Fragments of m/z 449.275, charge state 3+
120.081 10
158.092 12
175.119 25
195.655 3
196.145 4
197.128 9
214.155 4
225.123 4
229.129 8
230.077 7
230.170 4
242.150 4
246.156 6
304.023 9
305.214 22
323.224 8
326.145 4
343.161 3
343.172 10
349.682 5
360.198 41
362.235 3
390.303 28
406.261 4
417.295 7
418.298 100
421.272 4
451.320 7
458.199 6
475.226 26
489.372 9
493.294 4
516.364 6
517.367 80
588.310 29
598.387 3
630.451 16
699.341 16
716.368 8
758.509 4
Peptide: (tmtpro)-IVLQIDNAR (99%)
Modified residues: a TMTpro tag on the N-terminus | Calculated mass: 1344.8050 Da | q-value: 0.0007 | Order not fixed by the main ion series: none
Peak annotations: 158.092 -> y1-NH3 | 175.119 -> y1 | 214.155 -> internal LQ-CO | 229.129 -> y2-NH3 | 230.077 -> internal DN | 242.150 -> internal LQ | 246.156 -> y2 | 305.214 -> intact tag | 343.161 -> internal IDN | 343.172 -> y3-NH3 | 349.682 -> y6-H2O^2 | 360.198 -> y3 | 390.303 -> a1 | 418.298 -> b1 | 458.199 -> y4-NH3 | 475.226 -> y4 | 489.372 -> a2 | 517.367 -> b2 | 588.310 -> y5 | 630.451 -> b3 | 699.341 -> y6-NH3 | 716.368 -> y6 | 758.509 -> b4

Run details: Source organism: Rattus norvegicus. Sample details: strain: Wistar (RjHan:WI), male; material: liver; fraction: 2. The proteins had been digested by trypsin. The measurements used Q Exactive HF as the mass spectrometer and HCD for fragmentation.